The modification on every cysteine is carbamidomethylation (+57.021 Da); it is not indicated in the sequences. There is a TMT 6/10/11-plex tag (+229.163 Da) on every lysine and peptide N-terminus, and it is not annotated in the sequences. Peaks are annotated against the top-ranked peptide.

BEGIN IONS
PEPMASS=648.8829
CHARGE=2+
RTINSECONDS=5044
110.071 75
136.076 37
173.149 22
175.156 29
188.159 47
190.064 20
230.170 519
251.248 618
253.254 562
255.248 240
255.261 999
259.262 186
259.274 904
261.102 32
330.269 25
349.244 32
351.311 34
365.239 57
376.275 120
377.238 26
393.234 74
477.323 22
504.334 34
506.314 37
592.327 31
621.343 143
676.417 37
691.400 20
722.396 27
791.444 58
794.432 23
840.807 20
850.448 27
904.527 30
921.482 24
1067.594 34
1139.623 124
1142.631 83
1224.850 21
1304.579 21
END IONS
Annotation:
230.17,cleaved tag
621.34,b3
376.28,y1
393.23,b1
791.44,y6
365.24,a1
136.08,immonium Y
506.31,b2
676.42,y5
504.33,y3
904.53,y7
850.45,b6
722.40,b4
921.48,b7
Likeliest peptide: YLDTAGAK
Posterior probability: 0.90
Lower-ranked matches: none found
Modifications: only the fixed ones
Calculated mass: 1295.7491 Da
Error: +1.7 ppm
Cleavages seen: 7 of 7
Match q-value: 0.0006
Source protein: W2 domain-containing protein (MGAL_10B054127, A0A8B6D9H8)
Species: Mytilus galloprovincialis
Precursor neutral mass: 1295.751 Da
Residues whose order the peaks leave open: none

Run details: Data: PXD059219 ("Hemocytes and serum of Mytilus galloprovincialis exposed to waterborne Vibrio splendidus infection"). The specimen is from Mytilus galloprovincialis. Experimental condition: run type: fraction series; material: hemocytes; tmt mix: 5 control and 5 Vibrio splendidus infected pools; fraction: high pH fraction 5. The proteins had been digested by trypsin. Acquisition instrument: LTQ Orbitrap Elite.